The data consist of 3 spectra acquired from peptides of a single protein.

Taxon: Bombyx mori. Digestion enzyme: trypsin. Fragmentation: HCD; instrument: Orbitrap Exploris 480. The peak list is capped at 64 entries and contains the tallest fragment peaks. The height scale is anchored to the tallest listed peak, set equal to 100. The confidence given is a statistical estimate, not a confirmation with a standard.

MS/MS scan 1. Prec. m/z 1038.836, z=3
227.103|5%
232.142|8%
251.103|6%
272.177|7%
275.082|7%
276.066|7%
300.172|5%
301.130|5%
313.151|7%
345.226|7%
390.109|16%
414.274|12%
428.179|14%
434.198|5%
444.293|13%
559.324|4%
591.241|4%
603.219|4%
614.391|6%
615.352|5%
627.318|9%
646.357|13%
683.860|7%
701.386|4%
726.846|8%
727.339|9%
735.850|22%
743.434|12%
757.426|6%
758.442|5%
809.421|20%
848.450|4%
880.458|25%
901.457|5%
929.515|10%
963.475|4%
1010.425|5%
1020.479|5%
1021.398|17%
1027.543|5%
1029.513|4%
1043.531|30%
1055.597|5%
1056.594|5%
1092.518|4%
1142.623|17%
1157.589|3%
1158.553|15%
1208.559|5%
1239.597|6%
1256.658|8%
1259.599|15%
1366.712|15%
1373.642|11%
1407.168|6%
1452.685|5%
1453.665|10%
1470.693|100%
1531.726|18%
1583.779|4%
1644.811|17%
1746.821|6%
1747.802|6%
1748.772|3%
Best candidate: KTLASLEWNVNC[Carbamidomethyl]DIPNTDYAYSDVLGR
Probability correct: 99%
Peak identities:
- 232.142: y2
- 251.103: int. YS
- 275.082: int. NC[Carbamidomethyl]
- 276.066: int. C[Carbamidomethyl]D
- 301.130: int. WN
- 313.151: int. PNT
- 345.226: y3
- 390.109: int. NC[Carbamidomethyl]D
- 414.274: b4
- 428.179: int. PNTD
- 444.293: y4
- 559.324: y5
- 591.241: int. PNTDY
- 614.391: b6
- 646.357: y6
- 726.846: y13-H2O(2+)
- 727.339: y13-NH3(2+)
- 735.850: y13(2+)
- 743.434: b7
- 809.421: y7
- 880.458: y8
- 929.515: b8
- 1043.531: y9
- 1142.623: b10
- 1158.553: y10
- 1259.599: y11
- 1373.642: y12
- 1452.685: y13-H2O
- 1453.665: y13-NH3
- 1470.693: y13
- 1531.726: b13
- 1583.779: y14
- 1644.811: b14

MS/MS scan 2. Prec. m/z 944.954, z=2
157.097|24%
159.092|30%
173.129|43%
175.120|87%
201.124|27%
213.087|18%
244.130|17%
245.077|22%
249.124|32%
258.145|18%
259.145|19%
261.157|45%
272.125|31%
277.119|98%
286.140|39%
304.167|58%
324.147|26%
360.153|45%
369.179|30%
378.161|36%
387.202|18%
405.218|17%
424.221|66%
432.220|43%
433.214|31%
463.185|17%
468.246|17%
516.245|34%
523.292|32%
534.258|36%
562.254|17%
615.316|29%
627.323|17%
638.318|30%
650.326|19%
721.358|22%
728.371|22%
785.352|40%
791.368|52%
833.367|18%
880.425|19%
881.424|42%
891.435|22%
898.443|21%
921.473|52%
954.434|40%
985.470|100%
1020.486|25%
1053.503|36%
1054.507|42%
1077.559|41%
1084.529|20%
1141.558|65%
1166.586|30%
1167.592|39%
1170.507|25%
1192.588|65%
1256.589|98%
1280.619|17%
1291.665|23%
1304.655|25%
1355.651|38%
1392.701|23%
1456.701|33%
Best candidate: GVFETVDGVSIM[Oxidation]DVYNK
Probability correct: 99%
Peak identities:
- 157.097: b2
- 244.130: y2-NH3
- 261.157: y2
- 272.125: int. VDG
- 304.167: b3
- 405.218: a4
- 424.221: y3
- 433.214: b4
- 463.185: int. SIM[Oxidation]D
- 516.245: b5-H2O
- 523.292: y4
- 534.258: b5
- 615.316: b6-H2O
- 638.318: y5
- 721.358: y6-CH4SO
- 785.352: y6
- 880.425: y7-H2O
- 898.443: y7
- 921.473: y8-CH4SO
- 985.470: y8
- 1077.559: y10-CH4SO
- 1084.529: y9
- 1141.558: y10
- 1192.588: y11-CH4SO
- 1256.589: y11
- 1291.665: y12-CH4SO
- 1355.651: y12
- 1392.701: y13-CH4SO
- 1456.701: y13

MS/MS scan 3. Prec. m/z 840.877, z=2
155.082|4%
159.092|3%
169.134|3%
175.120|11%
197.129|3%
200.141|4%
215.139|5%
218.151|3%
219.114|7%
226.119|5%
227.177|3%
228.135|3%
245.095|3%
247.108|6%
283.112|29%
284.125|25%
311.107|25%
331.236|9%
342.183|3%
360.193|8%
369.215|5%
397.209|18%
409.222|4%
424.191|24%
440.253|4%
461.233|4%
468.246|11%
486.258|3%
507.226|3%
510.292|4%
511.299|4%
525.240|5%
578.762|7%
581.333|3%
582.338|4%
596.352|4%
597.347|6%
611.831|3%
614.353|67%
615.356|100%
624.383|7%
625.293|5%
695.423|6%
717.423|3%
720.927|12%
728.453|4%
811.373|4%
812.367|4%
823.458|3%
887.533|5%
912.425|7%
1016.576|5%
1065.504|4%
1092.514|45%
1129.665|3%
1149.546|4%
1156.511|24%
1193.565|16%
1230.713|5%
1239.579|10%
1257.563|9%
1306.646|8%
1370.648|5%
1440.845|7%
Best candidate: M[Oxidation]YLTPM[Oxidation]TWSEAYR
Probability correct: 99%
Peak identities:
- 159.092: imm W
- 175.120: y1
- 247.108: b2-CH4SO
- 283.112: a2
- 311.107: b2
- 360.193: b3-CH4SO
- 409.222: y3
- 424.191: b3
- 507.226: b4-H2O
- 525.240: b4
- 578.762: y9(2+)
- 625.293: y5
- 811.373: y6
- 912.425: y7
- 1092.514: y9-CH4SO
- 1156.511: y9
- 1193.565: y10-CH4SO
- 1257.563: y10
- 1306.646: y11-CH4SO
- 1370.648: y11

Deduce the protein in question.
Multi-binding protein (BmMBP, Q0KKW8).

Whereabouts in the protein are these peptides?
GVFETVDGVSIMDVYNK (102-118), KTLASLEWNVNCDIPNTDYAYSDVLGR (158-184), MYLTPMTWSEAYR (188-200).

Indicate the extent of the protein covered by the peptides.
18% coverage, from 57 of 318 residues.